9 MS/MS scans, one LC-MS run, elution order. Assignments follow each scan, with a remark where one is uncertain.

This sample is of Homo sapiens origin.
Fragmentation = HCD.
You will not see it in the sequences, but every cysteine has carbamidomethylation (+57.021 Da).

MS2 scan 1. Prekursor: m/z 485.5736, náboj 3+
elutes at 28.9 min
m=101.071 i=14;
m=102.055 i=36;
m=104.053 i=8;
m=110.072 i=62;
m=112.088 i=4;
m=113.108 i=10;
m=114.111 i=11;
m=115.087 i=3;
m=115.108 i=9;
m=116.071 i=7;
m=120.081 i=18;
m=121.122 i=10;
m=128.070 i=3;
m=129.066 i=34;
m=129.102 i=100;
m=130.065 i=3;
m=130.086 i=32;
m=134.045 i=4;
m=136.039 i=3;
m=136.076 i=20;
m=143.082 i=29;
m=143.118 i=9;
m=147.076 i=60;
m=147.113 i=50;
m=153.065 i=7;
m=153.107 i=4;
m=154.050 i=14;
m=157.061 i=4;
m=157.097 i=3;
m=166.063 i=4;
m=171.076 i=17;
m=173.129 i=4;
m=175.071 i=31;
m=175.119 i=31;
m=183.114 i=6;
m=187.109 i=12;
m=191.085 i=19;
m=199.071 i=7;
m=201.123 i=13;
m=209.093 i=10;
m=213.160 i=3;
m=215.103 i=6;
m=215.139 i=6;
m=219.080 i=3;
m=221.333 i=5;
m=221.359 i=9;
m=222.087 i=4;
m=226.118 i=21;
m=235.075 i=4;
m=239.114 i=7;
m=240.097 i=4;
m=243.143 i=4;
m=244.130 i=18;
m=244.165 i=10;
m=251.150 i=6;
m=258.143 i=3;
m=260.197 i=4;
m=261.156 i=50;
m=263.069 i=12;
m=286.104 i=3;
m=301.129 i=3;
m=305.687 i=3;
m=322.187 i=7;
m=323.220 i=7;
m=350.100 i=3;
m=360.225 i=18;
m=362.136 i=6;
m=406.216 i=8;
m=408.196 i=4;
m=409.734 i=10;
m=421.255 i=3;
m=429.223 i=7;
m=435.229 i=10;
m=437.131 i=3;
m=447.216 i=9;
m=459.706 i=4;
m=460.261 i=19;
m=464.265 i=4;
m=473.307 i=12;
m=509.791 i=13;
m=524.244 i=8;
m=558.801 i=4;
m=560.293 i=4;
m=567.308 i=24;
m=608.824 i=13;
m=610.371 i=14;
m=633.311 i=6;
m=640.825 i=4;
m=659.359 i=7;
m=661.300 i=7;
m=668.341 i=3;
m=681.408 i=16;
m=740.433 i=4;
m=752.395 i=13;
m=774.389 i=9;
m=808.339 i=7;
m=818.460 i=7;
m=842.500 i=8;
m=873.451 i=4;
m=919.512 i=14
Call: SSM[Oxidation]DVTHAHLVNK
Conf.: 0.99
Neutral mass: 1453.699 Da
Identified fragments: imm(M) 104.053 | imm(H) 110.072 | y1-H2O 129.102 | y1-NH3 130.086 | a2 147.076 | y1 147.113 | b2-H2O 157.061 | b2 175.071 | y2-H2O 243.143 | y2-NH3 244.130 | y2 261.156 | y5++ 305.687 | internal AHL 322.187 | internal SM[Oxidation]D 350.100 | y3 360.225 | internal M[Oxidation]DV 362.136 | y7++ 409.734 | internal AHLV 421.255 | b4 437.131 | y8++ 460.261 | internal HLVN 464.265 | y4 473.307 | y9++ 509.791 | y10-NH3++ 558.801 | y10++ 567.308 | y11-CH4SO++ 608.824 | y5 610.371 | y11++ 640.825 | y6 681.408 | y7 818.460 | y8 919.512

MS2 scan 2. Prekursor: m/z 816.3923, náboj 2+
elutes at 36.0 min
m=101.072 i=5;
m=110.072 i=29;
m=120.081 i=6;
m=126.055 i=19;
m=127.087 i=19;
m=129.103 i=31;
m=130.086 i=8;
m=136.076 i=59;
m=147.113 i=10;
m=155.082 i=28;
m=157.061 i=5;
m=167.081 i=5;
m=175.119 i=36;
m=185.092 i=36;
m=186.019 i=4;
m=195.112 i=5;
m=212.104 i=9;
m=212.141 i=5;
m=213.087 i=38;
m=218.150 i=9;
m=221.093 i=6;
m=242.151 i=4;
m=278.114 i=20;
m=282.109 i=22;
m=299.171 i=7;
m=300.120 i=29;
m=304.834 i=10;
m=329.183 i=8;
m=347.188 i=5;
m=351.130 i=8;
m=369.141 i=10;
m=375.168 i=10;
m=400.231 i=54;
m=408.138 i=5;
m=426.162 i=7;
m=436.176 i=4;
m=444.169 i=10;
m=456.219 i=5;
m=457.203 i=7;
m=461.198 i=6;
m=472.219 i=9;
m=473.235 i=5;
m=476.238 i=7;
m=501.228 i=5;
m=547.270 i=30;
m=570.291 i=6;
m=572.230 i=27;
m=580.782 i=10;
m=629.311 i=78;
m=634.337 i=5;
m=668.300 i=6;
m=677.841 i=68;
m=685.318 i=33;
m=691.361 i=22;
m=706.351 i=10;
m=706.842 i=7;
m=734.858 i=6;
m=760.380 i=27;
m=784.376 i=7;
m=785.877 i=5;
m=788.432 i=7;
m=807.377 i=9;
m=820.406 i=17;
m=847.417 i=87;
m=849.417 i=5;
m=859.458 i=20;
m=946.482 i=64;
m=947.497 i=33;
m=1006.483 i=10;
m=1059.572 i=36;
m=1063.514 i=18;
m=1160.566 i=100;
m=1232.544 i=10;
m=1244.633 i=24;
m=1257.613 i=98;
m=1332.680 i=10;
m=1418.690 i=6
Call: DPSSGQLVSGGVAEEAK as its M+1 isotope
Conf.: 0.90
Neutral mass: 1630.770 Da (M+1 peak)
Identified fragments: imm(Q) 101.072 | y1-H2O 129.103 | y1-NH3 130.086 | y1 147.113 | a2 185.092 | b2 213.087 | y2 218.150 | internal QL 242.151 | b3-H2O 282.109 | internal GQL 299.171 | b3 300.120 | y3-H2O 329.183 | y3 347.188 | b4-H2O 369.141 | b5-H2O 426.162 | b5 444.169 | internal PSSGQ 457.203 | y4 476.238 | y5 547.270 | internal PSSGQL 570.291 | b6 572.230 | y6-NH3 629.311 | b7-NH3 668.300 | b7 685.318 | y8 760.380 | b8 784.376 | precursor-NH3++ 807.377 | y9 847.417 | y10 946.482 | y11 1059.572 | y13 1244.633 | y15 1418.690

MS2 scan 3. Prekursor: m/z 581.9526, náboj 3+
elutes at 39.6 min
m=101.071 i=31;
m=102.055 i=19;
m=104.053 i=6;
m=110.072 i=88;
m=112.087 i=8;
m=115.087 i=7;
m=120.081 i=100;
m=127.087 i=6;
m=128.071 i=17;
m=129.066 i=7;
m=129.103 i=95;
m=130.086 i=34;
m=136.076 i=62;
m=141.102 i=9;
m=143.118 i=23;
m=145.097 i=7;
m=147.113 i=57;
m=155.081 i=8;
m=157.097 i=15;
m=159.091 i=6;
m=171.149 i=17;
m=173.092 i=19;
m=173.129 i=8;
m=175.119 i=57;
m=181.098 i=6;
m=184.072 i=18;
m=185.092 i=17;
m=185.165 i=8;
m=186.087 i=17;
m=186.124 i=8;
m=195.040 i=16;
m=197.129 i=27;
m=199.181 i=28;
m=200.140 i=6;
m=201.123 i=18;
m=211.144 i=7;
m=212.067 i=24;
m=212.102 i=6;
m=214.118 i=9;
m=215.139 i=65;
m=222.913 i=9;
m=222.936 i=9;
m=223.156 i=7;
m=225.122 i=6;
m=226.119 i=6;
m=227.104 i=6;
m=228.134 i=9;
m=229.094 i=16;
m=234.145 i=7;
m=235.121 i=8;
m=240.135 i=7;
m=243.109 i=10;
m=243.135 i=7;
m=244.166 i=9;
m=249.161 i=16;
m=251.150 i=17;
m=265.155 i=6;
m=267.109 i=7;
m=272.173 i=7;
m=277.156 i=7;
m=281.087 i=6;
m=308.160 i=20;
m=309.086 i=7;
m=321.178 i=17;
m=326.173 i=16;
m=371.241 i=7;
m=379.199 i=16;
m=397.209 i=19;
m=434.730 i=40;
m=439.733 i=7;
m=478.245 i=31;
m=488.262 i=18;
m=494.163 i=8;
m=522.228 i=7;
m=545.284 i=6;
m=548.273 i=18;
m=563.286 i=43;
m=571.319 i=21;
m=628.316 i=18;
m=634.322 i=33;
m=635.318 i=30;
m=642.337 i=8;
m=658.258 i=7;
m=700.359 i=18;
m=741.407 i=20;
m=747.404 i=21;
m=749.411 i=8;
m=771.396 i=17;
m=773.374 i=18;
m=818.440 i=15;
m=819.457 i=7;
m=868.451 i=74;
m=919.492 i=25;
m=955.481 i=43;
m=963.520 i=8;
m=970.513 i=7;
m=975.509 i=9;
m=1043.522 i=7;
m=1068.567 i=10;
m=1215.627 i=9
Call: NNGGGQFLSPAEHISSK as its M+1 isotope
Conf.: 0.90
Neutral mass: 1742.836 Da (M+1 peak)
Identified fragments: imm(Q) 101.071 | imm(E) 102.055 | imm(H) 110.072 | imm(F) 120.081 | y1-H2O 129.103 | y1-NH3 130.086 | y1 147.113 | b2-NH3 212.067 | b2 229.094 | y2 234.145 | internal GGQ 243.109 | y5-H2O++ 277.156 | y3 321.178 | y8++ 434.730 | y9++ 478.245 | y5 571.319 | internal PAEHIS 635.318 | b7-NH3 658.258 | y6 700.359 | y7 771.396 | y8 868.451 | y9 955.481 | y10 1068.567 | y11 1215.627

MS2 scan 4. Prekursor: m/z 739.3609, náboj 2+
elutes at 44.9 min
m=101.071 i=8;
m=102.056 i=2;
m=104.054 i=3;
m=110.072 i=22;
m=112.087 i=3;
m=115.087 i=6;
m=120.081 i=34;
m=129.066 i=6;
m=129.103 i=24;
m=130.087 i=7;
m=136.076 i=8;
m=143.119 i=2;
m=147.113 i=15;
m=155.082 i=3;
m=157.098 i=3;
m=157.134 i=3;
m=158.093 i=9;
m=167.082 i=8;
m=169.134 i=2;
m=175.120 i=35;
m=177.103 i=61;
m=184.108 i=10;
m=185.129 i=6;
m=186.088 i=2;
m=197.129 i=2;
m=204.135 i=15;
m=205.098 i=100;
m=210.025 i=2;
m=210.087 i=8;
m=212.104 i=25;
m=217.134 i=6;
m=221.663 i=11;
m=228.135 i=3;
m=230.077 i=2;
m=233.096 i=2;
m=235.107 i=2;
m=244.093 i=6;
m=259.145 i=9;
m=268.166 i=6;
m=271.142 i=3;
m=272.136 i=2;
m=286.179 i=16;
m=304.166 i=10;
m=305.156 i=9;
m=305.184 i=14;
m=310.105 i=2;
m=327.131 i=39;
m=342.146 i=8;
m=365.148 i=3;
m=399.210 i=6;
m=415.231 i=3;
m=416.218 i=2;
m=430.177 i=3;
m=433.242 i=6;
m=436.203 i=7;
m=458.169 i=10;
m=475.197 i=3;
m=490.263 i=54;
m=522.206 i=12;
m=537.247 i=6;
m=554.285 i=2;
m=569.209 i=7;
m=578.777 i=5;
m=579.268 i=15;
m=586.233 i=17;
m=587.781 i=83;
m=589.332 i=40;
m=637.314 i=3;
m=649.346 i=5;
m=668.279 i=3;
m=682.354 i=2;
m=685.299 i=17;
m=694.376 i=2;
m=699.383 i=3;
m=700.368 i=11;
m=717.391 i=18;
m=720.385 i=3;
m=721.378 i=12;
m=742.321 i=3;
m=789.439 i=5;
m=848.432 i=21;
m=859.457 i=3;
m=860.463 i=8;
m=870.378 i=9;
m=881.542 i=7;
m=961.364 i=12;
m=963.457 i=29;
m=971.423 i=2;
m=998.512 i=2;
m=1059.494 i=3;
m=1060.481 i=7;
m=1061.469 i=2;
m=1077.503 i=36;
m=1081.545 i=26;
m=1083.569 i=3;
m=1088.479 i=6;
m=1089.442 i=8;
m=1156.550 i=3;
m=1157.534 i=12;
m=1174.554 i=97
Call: GFVPNDMQVGQTGK
Conf.: 0.99
Neutral mass: 1476.707 Da
Identified fragments: imm(Q) 101.071 | imm(M) 104.054 | imm(F) 120.081 | y1-H2O 129.103 | y1-NH3 130.087 | y1 147.113 | internal VG 157.098 | internal GQ-CO 158.093 | internal VP-CO 169.134 | a2 177.103 | internal PN-CO 184.108 | internal GQ 186.088 | internal VP 197.129 | y2 204.135 | b2 205.098 | internal PN 212.104 | internal QV 228.135 | internal ND 230.077 | b3 304.166 | y3 305.184 | internal PND 327.131 | y4-H2O 415.231 | y4-NH3 416.218 | y4 433.242 | internal PNDM 458.169 | y5 490.263 | y11-H2O++ 578.777 | y11-NH3++ 579.268 | internal PNDMQ 586.233 | y11++ 587.781 | y6 589.332 | y12++ 637.314 | internal PNDMQV 685.299 | y7-H2O 699.383 | y7-NH3 700.368 | y7 717.391 | y8 848.432 | y9 963.457 | b9-NH3 971.423 | y10-H2O 1059.494 | y10-NH3 1060.481 | y10 1077.503 | y11-H2O 1156.550 | y11-NH3 1157.534 | y11 1174.554

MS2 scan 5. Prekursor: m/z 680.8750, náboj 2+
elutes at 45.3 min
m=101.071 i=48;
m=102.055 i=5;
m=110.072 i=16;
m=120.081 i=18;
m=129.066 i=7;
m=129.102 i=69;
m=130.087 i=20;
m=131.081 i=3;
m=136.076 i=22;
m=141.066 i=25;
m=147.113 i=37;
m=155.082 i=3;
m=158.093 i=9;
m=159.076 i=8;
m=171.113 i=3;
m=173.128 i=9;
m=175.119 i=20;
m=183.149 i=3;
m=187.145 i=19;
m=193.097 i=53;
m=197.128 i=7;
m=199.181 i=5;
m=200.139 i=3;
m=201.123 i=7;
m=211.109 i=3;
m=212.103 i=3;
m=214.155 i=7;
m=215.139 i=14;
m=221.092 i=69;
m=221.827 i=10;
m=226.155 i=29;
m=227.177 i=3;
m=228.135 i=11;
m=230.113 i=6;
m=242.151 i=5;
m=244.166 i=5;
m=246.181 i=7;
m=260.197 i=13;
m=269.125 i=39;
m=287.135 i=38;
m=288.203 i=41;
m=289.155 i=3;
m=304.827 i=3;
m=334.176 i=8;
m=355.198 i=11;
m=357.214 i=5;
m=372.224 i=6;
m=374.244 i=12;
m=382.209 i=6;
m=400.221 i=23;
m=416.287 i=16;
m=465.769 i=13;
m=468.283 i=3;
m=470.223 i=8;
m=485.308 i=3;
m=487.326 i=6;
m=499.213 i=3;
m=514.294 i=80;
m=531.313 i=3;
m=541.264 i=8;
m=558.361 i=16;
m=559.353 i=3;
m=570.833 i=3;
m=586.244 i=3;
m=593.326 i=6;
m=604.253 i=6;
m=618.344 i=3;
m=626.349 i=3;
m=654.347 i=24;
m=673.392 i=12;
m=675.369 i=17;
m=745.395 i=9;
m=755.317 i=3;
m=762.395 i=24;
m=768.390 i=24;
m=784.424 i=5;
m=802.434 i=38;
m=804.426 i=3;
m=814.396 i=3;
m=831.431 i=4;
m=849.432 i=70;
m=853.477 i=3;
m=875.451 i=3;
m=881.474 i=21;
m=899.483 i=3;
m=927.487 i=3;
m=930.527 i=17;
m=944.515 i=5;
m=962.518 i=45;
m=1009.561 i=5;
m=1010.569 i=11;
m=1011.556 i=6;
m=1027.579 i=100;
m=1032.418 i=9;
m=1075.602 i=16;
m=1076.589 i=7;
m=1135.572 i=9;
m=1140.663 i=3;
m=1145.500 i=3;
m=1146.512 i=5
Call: GYIPKEDALNLK
Conf.: 0.99
Neutral mass: 1359.735 Da
Identified fragments: imm(E) 102.055 | y1-H2O 129.102 | y1-NH3 130.087 | imm(Y) 136.076 | y1 147.113 | a2 193.097 | b2 221.092 | y2 260.197 | b3 334.176 | internal PKE 355.198 | y3-NH3 357.214 | y3 374.244 | y8++ 465.769 | internal IPKE 468.283 | internal PKED 470.223 | y4 487.326 | y9++ 514.294 | internal PKEDA 541.264 | y5 558.361 | y10++ 570.833 | internal PKEDAL 654.347 | y6 673.392 | y7-H2O 784.424 | y7 802.434 | y8 930.527 | y9-H2O 1009.561 | y9 1027.579 | y10 1140.663

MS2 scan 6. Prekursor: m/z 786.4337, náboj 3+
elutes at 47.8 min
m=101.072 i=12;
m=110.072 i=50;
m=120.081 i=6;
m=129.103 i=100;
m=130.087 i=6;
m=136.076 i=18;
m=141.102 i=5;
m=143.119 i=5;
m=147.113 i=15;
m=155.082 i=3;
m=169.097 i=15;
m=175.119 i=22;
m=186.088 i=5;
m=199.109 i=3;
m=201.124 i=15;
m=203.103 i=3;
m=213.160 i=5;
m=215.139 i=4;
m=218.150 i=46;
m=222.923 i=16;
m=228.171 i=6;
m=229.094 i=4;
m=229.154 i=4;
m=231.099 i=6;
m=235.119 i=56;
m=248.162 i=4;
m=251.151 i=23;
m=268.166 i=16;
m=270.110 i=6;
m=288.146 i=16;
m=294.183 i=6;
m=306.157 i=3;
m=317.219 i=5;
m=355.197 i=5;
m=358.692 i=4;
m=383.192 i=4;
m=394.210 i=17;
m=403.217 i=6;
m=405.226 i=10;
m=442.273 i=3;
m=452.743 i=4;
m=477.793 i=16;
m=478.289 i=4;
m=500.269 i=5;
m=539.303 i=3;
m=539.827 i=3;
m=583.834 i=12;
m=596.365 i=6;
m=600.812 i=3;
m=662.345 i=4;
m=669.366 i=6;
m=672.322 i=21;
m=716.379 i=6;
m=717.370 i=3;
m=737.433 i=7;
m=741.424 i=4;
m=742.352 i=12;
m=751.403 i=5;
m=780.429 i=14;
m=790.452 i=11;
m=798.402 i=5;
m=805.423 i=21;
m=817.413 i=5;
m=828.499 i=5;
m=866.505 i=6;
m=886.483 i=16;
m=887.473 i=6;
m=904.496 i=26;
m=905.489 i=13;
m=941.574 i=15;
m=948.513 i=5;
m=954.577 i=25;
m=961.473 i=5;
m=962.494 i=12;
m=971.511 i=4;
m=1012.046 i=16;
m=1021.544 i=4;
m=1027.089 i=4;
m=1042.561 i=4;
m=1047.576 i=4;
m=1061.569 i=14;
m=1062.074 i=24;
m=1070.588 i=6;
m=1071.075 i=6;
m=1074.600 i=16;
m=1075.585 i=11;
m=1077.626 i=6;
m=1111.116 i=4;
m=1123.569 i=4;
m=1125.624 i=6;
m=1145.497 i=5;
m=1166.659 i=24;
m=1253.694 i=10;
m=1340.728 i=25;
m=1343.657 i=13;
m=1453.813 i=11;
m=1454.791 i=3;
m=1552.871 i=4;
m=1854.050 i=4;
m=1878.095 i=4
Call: HPAVVETAVISSPDPVRGEVVKA
Conf.: 0.99
Neutral mass: 2356.279 Da
Identified fragments: imm(H) 110.072 | internal PA-CO 141.102 | internal PA 169.097 | y2-NH3 201.124 | internal ET-CO 203.103 | internal VI 213.160 | y2 218.150 | internal VK 228.171 | internal ET 231.099 | b2 235.119 | internal PAV 268.166 | b3-H2O 288.146 | b3 306.157 | y3 317.219 | b7-H2O++ 358.692 | b8-H2O++ 394.210 | b8++ 403.217 | b4 405.226 | b9++ 452.743 | y9++ 477.793 | y11++ 583.834 | y13-NH3++ 662.345 | b7-H2O 716.379 | y7-NH3 741.424 | precursor-H2O+++ 780.429 | b8 805.423 | b9-H2O 886.483 | b9 904.496 | y9 954.577 | b19-H2O++ 962.494 | b19++ 971.511 | b20-H2O++ 1012.046 | b21-H2O++ 1061.569 | y21++ 1062.074 | b21++ 1070.588 | b22-H2O++ 1125.624 | y11 1166.659 | y12 1253.694 | y13 1340.728 | y14 1453.813 | y15 1552.871

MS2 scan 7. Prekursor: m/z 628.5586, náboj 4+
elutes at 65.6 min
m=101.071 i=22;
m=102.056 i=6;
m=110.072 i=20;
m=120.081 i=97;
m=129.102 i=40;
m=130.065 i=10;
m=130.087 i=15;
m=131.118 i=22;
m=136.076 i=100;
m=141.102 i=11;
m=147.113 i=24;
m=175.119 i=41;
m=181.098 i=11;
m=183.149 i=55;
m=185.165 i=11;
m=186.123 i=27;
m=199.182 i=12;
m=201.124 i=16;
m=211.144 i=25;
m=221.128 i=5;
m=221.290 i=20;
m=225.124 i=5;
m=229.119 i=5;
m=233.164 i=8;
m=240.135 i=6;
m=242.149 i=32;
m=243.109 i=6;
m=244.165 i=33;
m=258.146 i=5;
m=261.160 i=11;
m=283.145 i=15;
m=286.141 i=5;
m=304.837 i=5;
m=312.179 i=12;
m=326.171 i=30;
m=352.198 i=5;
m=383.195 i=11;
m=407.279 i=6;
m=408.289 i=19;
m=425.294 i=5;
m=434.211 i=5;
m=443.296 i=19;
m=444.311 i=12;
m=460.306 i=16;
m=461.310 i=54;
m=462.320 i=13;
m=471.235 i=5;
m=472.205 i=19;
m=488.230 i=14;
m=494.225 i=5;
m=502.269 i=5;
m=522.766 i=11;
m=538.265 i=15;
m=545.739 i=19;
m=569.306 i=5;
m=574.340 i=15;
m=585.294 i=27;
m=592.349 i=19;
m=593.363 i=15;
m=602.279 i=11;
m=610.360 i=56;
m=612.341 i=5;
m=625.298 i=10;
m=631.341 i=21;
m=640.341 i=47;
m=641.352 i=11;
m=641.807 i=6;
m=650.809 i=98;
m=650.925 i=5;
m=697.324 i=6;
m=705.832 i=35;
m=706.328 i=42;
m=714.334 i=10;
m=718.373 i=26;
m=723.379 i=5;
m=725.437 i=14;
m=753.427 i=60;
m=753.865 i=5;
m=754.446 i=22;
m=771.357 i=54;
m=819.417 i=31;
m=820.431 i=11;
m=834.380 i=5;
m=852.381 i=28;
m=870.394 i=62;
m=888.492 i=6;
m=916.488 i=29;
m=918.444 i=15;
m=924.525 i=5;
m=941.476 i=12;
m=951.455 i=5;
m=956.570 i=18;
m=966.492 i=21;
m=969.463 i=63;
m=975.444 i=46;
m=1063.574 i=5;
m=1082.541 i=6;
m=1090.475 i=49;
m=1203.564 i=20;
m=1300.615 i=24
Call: LTHGESSTGVLQPLDGFGELCHR as its M+1 isotope
Conf.: 0.90
Neutral mass: 2510.205 Da (M+1 peak)
Identified fragments: imm(Q) 101.071 | imm(E) 102.056 | imm(H) 110.072 | imm(F) 120.081 | y1 175.119 | internal TGV-H2O 240.135 | internal TGV 258.146 | internal LDG 286.141 | y2 312.179 | internal PLD 326.171 | b3 352.198 | internal PLDG 383.195 | y11+++ 434.211 | y3 472.205 | y8++ 488.230 | b5 538.265 | y9++ 545.739 | y4 585.294 | y10++ 602.279 | b6 625.298 | y11-H2O++ 641.807 | y11++ 650.809 | y12-H2O++ 705.832 | y12-NH3++ 706.328 | y5 714.334 | y6 771.357 | b9-H2O 852.381 | b9 870.394 | b10-H2O 951.455 | b10 969.463 | y8 975.444 | b11 1082.541 | y9 1090.475 | y10 1203.564 | y11 1300.615

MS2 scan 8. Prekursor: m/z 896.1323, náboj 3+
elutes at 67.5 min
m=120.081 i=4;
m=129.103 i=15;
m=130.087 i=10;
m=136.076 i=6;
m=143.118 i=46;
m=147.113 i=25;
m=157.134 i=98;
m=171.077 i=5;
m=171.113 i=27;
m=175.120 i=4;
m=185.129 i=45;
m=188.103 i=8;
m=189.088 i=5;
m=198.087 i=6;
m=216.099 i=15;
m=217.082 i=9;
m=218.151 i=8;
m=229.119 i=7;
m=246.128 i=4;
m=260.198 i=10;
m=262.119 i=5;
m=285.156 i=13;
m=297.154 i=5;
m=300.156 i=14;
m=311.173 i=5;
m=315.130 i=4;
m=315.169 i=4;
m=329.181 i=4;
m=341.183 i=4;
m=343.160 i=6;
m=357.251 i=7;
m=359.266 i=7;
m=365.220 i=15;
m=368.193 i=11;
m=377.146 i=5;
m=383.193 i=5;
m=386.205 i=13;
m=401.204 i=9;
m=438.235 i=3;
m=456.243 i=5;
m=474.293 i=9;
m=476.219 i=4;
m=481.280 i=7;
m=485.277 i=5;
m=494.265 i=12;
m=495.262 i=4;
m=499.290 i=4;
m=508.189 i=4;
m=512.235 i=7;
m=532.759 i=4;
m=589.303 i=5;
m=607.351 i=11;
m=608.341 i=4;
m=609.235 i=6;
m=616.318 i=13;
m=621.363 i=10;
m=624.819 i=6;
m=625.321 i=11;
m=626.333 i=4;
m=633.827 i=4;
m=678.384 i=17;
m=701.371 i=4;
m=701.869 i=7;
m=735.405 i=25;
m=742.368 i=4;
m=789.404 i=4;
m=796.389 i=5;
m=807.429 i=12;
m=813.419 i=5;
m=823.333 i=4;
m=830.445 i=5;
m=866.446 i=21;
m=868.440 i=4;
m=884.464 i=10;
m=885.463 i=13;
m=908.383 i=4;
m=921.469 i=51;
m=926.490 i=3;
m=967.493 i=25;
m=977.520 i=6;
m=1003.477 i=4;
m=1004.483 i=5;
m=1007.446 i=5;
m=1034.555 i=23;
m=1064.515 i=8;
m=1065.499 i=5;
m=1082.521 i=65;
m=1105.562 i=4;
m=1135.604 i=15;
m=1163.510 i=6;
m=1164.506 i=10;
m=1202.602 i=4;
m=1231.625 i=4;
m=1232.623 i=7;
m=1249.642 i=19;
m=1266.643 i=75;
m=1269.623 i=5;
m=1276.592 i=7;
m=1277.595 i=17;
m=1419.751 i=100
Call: DELKVAQ[Deamidated]APWKAVNTLNEALEFAK
Conf.: 0.50
Also possible: DELKVAQAPWKAVNTLNEALEFAK as its M+1 isotope, probability 0.40
Neutral mass: 2685.375 Da
Identified fragments for the leading candidate: imm(F) 120.081 | y1-H2O 129.103 | y1-NH3 130.087 | y1 147.113 | a2 217.082 | y2 218.151 | internal AVN 285.156 | internal VNT-H2O 297.154 | internal VAQ[Deamidated] 300.156 | internal NTL-H2O 311.173 | internal NEA 315.130 | internal VNT 315.169 | internal NTL 329.181 | y3 365.220 | internal AVNT 386.205 | y4 494.265 | y5 607.351 | y11-H2O++ 616.318 | y11++ 625.321 | y6 678.384 | y13-H2O++ 701.371 | y13-NH3++ 701.869 | y7 807.429 | y8 921.469 | y9 1034.555 | y10 1135.604 | y11-H2O 1231.625 | y11-NH3 1232.623 | y11 1249.642 | y13 1419.751

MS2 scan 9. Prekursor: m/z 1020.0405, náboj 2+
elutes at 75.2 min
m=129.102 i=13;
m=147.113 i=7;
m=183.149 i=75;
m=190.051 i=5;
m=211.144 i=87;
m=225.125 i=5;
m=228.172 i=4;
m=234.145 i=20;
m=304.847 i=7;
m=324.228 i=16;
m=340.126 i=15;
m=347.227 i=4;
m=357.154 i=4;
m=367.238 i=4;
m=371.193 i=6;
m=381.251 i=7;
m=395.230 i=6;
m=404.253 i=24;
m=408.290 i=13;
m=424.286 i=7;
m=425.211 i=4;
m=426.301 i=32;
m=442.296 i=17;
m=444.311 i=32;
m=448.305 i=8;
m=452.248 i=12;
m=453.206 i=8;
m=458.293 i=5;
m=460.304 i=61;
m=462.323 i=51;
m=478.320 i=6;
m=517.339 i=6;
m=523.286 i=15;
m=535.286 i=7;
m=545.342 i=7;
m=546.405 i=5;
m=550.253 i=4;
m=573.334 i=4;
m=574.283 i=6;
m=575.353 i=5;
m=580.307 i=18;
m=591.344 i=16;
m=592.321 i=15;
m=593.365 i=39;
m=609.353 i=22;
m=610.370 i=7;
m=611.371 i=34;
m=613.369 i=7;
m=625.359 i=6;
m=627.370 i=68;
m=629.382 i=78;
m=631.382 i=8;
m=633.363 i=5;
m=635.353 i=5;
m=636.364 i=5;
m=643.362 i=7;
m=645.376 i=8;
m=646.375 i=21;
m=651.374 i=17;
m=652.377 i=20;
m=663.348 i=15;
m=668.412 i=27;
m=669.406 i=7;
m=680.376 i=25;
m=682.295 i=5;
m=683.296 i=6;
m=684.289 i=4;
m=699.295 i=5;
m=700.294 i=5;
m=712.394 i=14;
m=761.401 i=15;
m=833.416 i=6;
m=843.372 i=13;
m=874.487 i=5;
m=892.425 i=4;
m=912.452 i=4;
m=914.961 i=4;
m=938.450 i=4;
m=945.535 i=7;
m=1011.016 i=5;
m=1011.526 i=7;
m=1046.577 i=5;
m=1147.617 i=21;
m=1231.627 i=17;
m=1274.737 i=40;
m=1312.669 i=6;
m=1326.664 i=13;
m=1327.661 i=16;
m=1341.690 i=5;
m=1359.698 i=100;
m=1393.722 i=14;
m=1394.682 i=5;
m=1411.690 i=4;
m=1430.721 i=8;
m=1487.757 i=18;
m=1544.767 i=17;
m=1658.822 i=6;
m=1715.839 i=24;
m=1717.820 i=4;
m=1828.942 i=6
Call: PIIGNGGAPDTTALDELGLSK
Conf.: 0.99
Neutral mass: 2038.066 Da
Identified fragments: y1-H2O 129.102 | y1 147.113 | a2 183.149 | b2 211.144 | y2 234.145 | b3 324.228 | y3 347.227 | b4 381.251 | y4 404.253 | y5 517.339 | b6-NH3 535.286 | y6 646.375 | a8 652.377 | b8-NH3 663.348 | b8 680.376 | y7 761.401 | y8 874.487 | y19++ 914.961 | y9 945.535 | precursor-H2O++ 1011.016 | precursor-NH3++ 1011.526 | y10 1046.577 | y11 1147.617 | y13-H2O 1341.690 | y13 1359.698 | b15 1393.722 | y14 1430.721 | y15 1487.757 | y16 1544.767 | y17 1658.822 | y18 1715.839 | y19 1828.942